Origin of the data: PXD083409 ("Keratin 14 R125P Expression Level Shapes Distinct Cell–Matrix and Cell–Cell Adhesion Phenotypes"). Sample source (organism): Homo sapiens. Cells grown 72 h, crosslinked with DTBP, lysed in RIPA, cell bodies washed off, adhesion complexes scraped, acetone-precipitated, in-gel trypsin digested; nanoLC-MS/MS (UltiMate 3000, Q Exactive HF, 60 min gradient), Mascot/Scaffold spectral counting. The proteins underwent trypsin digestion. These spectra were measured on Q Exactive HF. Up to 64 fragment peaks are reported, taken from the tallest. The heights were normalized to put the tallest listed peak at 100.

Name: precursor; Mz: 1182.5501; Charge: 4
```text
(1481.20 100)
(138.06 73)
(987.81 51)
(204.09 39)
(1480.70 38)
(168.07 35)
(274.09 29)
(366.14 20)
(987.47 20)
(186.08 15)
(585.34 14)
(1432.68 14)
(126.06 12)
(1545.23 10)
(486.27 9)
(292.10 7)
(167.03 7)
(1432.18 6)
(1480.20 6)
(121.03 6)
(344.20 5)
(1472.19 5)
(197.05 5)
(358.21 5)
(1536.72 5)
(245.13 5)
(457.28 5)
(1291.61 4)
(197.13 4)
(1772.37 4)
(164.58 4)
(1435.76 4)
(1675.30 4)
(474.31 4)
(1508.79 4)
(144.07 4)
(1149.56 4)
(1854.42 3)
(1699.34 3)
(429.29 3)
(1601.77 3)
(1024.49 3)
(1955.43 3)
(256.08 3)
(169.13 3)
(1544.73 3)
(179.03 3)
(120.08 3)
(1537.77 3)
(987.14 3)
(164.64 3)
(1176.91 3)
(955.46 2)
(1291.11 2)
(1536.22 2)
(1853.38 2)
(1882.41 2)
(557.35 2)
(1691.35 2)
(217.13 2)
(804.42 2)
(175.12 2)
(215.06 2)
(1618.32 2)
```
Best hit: no reliable match